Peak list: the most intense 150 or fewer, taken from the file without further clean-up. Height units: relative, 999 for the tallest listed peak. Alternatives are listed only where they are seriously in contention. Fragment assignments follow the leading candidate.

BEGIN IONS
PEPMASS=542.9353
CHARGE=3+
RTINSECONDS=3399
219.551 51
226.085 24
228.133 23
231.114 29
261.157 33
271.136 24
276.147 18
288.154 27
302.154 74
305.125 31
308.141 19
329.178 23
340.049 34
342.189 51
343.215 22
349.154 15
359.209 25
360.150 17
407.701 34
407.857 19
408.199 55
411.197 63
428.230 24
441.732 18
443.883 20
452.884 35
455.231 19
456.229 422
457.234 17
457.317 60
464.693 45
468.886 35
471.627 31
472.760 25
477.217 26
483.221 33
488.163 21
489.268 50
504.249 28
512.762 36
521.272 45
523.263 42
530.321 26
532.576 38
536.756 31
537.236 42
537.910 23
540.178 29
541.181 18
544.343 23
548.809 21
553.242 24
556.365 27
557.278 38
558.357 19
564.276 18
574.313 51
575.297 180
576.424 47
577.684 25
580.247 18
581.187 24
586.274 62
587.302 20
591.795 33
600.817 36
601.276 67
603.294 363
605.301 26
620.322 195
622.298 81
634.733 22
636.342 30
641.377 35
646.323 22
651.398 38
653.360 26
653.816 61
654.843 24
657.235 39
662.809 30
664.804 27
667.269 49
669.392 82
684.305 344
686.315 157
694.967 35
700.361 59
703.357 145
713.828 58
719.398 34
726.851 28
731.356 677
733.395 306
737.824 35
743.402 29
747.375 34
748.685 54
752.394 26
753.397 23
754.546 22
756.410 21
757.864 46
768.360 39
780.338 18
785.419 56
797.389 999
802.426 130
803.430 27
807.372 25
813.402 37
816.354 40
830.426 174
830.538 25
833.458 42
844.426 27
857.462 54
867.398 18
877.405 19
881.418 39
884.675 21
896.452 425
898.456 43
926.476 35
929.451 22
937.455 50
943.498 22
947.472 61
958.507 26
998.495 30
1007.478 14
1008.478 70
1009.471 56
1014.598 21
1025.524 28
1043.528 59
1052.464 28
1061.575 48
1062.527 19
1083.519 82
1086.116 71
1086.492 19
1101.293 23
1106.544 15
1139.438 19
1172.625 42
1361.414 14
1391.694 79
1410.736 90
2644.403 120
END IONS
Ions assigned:
228.133 internal QV
261.157 y2+
302.154 b5++
342.189 b3+
456.229 b4+
457.234 b4+ M+1
504.249 y4-NH3+
512.762 y8++
521.272 y4+
586.274 b5-NH3+
603.294 b5+
667.269 y5-NH3+
684.305 y5+
731.356 b6+
733.395 y6-CH4SO+
797.389 y6+
802.426 a7+
803.430 a7+ M+1
813.402 b7-NH3+
830.426 b7+
896.452 y7+
926.476 b8-NH3+
943.498 b8+
1007.478 y8-NH3+
1106.544 b9+
Possible identities:
1. RGQNFQVLM[Dioxidation]IM[Oxidation]NK, fairly high
Precursor mass error: -10.9 ppm
Explained intensity: 47%
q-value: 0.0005
From protein: Protein-glutamine gamma-glutamyltransferase E (TGM3, Q08188)
Position in protein: 34-46
Observed mass: 1625.784 Da
Stretches of unproven order: R1-Q3, I10-M11, N12-K13

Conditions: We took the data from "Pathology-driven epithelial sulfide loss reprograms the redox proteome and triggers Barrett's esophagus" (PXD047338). Sample source (organism): Homo sapiens. Recorded for this sample: material: esophageal biopsy. Peptides were generated by digestion with trypsin. Instrument of acquisition: timsTOF Pro 2.